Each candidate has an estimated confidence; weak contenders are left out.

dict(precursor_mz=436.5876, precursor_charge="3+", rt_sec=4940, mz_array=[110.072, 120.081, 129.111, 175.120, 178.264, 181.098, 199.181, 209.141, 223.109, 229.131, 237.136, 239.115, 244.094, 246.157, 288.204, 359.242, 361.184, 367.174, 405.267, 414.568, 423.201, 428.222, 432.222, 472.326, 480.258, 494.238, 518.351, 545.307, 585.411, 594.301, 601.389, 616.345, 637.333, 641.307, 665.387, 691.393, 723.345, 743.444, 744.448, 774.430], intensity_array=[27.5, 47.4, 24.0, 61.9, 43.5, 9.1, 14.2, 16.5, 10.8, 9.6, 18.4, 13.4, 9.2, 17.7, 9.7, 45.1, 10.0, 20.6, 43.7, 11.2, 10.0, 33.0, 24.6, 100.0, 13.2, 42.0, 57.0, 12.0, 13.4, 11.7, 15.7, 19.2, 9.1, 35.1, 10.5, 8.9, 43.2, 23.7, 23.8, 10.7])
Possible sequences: {"THQLNEILIAR": "high, 99%"}
Molecular formula: C57H98N18O17 | Monoisotopic mass: 1306.7357 Da | Explained intensity: 38% | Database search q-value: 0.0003 | Neutral mass: 1306.741 Da
Interpreted peaks: 472.326 (y4) | 175.120 (y1) | 359.242 (y3) | 723.345 (b6) | 110.072 (imm. H) | 367.174 (b3) | 246.157 (y2) | 585.411 (y5) | 239.115 (b2) | 480.258 (b4) | 594.301 (b5) | 229.131 (y2-17)

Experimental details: Sample: Rhizobium etli CFN 42. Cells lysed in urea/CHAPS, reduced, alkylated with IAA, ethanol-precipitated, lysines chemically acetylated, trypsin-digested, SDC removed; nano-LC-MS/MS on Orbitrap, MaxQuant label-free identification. The sample: strain: CFN42; material: bacteroids from root nodules; setting: symbiosis with Phaseolus vulgaris; time: 18 days post-inoculation. The proteins underwent trypsin digestion. Spectra from LTQ, fragmentation method HCD.